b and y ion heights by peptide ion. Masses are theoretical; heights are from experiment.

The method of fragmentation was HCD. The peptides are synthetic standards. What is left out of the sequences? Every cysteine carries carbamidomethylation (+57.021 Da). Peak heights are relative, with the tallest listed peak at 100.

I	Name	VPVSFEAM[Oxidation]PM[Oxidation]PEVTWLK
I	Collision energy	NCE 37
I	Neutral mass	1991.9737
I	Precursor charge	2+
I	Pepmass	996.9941
ProductMz	Height	Annotation
197.128	100	b(2)
872.488	50	y(7)
547.324	35	y(4)
260.197	26	y(2)
446.276	22	y(3)
1116.576	19	y(9)
147.113	19	y(1)
383.229	19	b(4)
877.412	16	b(8)
296.197	15	b(3)
646.392	15	y(5)
730.377	12	b(7)
659.340	10	b(6)
1121.501	2	b(10)
530.297	2	b(5)
558.792	2	y(9)^2

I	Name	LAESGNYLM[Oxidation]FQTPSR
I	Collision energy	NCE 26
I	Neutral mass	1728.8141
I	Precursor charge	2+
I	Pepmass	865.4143
ProductMz	Height	Annotation
359.204	100	y(3)
995.498	82	y(8)
460.251	73	y(4)
882.414	70	y(7)
735.378	60	y(6)
1158.561	38	y(9)
185.128	32	b(2)
588.310	31	y(5)
1329.626	24	y(11)
1416.658	20	y(12)
314.171	18	b(3)
773.354	18	y(13)^2
708.832	18	y(12)^2
1272.604	17	y(10)
1371.625	14	b(12)
848.415	13	b(8)
1270.577	12	b(11)
401.203	10	b(4)
572.267	9	b(6)
808.872	8	y(14)^2
175.119	7	y(1)
1142.519	7	b(10)
1545.700	5	y(13)
458.225	5	b(5)
262.151	4	y(2)
636.806	2	y(10)^2

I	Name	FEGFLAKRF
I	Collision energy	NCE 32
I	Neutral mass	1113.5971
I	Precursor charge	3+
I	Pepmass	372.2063
ProductMz	Height	Annotation
521.319	100	y(4)
634.404	56	y(5)
450.282	33	y(3)
317.705	20	y(5)^2
475.266	14	b(8)^2
419.750	13	y(7)^2
334.140	12	b(3)
322.187	12	y(2)
391.240	9	y(6)^2
277.118	6	b(2)
261.163	6	y(4)^2
781.472	5	y(6)
484.272	4	y(8)^2
838.493	4	y(7)
166.086	1	y(1)
481.208	1	b(4)
225.645	1	y(3)^2

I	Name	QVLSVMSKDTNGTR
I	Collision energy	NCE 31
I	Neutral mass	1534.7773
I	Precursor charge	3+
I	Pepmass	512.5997
ProductMz	Height	Annotation
505.240	100	y(9)^2
598.290	91	y(11)^2
663.306	87	y(6)
654.832	80	y(12)^2
554.774	59	y(10)^2
878.433	57	y(8)
548.279	43	y(5)
439.720	41	y(8)^2
1009.473	30	y(9)
791.401	25	y(7)
175.119	25	y(1)
447.231	22	y(4)
396.204	21	y(7)^2
228.134	15	b(2)
333.188	8	y(3)
704.367	7	y(13)^2

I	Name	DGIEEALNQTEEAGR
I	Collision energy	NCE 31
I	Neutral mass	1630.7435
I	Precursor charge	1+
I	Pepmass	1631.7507
ProductMz	Height	Annotation
1516.724	100	y(14)
1088.533	27	y(10)
303.178	26	y(3)
1217.576	22	y(11)
432.220	19	y(4)
615.262	11	b(6)
175.119	11	y(1)
790.369	8	y(7)
728.346	8	b(7)
970.448	7	b(9)
561.263	6	y(5)
904.412	5	y(8)
1071.495	5	b(10)
662.310	4	y(6)
1017.496	4	y(9)
544.225	4	b(5)
232.140	3	y(2)
842.389	3	b(8)
415.182	3	b(4)

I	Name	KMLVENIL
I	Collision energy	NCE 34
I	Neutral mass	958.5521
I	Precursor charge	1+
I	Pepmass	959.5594
ProductMz	Height	Annotation
472.295	100	b(4)
601.338	91	b(5)
828.465	85	b(7)
715.381	74	b(6)
373.227	73	b(3)
260.143	20	b(2)
245.186	10	y(2)
488.271	5	y(4)

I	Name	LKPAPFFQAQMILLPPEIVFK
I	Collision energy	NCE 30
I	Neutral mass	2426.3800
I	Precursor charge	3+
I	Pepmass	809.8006
ProductMz	Height	Annotation
829.482	100	y(7)
415.245	24	y(7)^2
942.566	20	y(8)
1055.650	16	y(9)
732.429	11	y(6)
630.334	11	b(11)^2
242.186	8	b(2)
686.876	7	b(12)^2
1259.661	7	b(11)
1128.620	6	b(10)
564.814	5	b(10)^2
1168.734	4	y(10)
743.418	4	b(13)^2
1372.745	4	b(12)
1485.829	3	b(13)
1000.561	3	b(9)
147.113	3	y(1)
393.250	3	y(3)
929.524	2	b(8)
506.334	2	y(4)
635.376	2	y(5)
294.181	2	y(2)
1598.913	2	b(14)
1093.608	2	y(19)^2
471.787	1	y(8)^2
654.397	1	b(6)
410.276	1	b(4)
197.128	1	y(3)^2

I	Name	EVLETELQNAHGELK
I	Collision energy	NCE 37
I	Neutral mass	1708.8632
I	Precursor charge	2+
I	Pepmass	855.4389
ProductMz	Height	Annotation
229.118	100	b(2)
583.320	54	y(5)
446.261	37	y(4)
768.400	30	y(7)
1239.633	24	y(11)
1009.543	24	y(9)
654.357	23	y(6)
260.197	21	y(2)
147.113	17	y(1)
342.202	16	b(3)
1138.585	14	y(10)
896.458	13	y(8)
1368.675	11	y(12)
1481.759	6	y(13)
471.245	5	b(4)
389.239	4	y(3)
942.478	3	b(8)
572.293	3	b(5)
505.275	3	y(9)^2
741.383	2	y(13)^2
814.419	2	b(7)
684.841	1	y(12)^2
1127.558	1	b(10)

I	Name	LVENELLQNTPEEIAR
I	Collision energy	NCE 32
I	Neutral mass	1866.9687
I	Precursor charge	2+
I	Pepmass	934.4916
ProductMz	Height	Annotation
1057.527	100	y(9)
1170.611	97	y(10)
929.469	92	y(8)
714.378	90	y(6)
1283.695	56	y(11)
175.119	38	y(1)
585.288	35	b(5)
815.426	30	y(7)
213.160	27	b(2)
246.156	23	y(2)
698.372	18	b(6)
1526.781	17	y(13)
359.240	16	y(3)
342.202	16	b(3)